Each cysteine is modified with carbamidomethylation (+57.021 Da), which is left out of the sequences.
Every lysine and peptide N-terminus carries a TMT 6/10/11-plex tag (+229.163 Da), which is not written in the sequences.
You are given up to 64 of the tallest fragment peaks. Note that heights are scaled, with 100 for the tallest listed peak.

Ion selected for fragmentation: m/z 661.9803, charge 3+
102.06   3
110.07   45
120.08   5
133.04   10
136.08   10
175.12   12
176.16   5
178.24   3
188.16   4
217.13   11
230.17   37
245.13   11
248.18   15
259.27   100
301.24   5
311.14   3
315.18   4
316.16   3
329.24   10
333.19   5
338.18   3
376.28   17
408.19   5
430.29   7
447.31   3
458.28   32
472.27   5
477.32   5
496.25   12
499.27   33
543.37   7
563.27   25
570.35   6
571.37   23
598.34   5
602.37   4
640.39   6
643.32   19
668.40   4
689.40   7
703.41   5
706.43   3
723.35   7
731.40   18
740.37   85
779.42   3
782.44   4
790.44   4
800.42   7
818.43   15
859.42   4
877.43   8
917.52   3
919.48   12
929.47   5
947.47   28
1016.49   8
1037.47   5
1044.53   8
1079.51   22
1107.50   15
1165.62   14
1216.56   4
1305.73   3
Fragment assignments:
102.06: E immonium
110.07: H immonium
120.08: F immonium
133.04: C(cam) immonium
136.08: Y immonium
175.12: y1
217.13: internal-PF-28
230.17: cleaved tag
245.13: internal-PF
301.24: a1
311.14: internal-FY
315.18: y3-18
316.16: y3-17
329.24: b1
333.19: y3
408.19: internal-PFY
430.29: a2
458.28: b2
496.25: y4
543.37: a3
571.37: b3
643.32: y5
703.41: a4
723.35: y6-17
731.40: b4
740.37: y6
790.44: a5
800.42: b5-18
818.43: b5
859.42: y7-18
877.43: y7
919.48: a6
929.47: b6-18
947.47: b6
1037.47: y8
1079.51: a7
1107.50: b7
Interpretation: VEICSECHPFYTGR (99%)
Mods: only the fixed ones
Elemental formula: C83[13C]4H131N22[15N]O26S2
Theoretical neutral mass: 1982.9182 Da
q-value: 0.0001
Protein: Large ribosomal subunit protein bL31 (rpmE, Q03223)
Order taken from the database: T12-G13

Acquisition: This sample is of Bacillus subtilis PY79 origin. Conditions of this sample: strain: PY79; material: mature spores; extract: high pH reversed-phase peptide fraction; fraction: 4. The protease used was trypsin. For these measurements the instrument was Orbitrap Fusion.